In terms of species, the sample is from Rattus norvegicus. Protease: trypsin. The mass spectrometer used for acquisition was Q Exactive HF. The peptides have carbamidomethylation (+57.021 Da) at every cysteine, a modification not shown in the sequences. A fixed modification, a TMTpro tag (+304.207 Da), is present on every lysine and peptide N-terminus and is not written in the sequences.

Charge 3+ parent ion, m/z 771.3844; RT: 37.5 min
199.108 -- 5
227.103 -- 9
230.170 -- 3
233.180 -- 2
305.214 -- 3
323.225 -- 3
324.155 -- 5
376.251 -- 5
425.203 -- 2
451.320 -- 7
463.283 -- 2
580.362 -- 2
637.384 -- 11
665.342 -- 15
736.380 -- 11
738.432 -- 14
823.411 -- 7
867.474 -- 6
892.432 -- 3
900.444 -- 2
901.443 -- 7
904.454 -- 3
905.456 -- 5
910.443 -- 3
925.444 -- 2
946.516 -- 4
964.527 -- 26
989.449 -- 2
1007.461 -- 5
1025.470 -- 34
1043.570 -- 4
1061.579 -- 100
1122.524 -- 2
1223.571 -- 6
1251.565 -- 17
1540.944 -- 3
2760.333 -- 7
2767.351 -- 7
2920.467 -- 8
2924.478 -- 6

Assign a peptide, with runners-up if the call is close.
ASSDASSDPEPPETGEK
Match confidence: very strong
Also possible: none close

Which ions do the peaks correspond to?
199.108 (PE-28 internal) | 227.103 (PE internal) | 305.214 (cleaved tag) | 324.155 (PEP internal) | 376.251 (b1) | 425.203 (PPET internal) | 451.320 (y1) | 463.283 (b2) | 580.362 (y2) | 637.384 (y3) | 665.342 (b4) | 736.380 (b5) | 738.432 (y4) | 823.411 (b6) | 867.474 (y5) | 892.432 (b7-18) | 910.443 (b7) | 946.516 (y6-18) | 964.527 (y6) | 1007.461 (b8-18) | 1025.470 (b8) | 1043.570 (y7-18) | 1061.579 (y7) | 1122.524 (b9) | 1223.571 (a10) | 1251.565 (b10)

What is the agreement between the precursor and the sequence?
The calculated m/z comes out at 771.3844, for an error of 0.0 ppm.

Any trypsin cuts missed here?
No site was missed.

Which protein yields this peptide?
Bridging integrator 2 (Bin2, Q68FR2), residues 460 to 476; it is shared, with other genes numbering 1.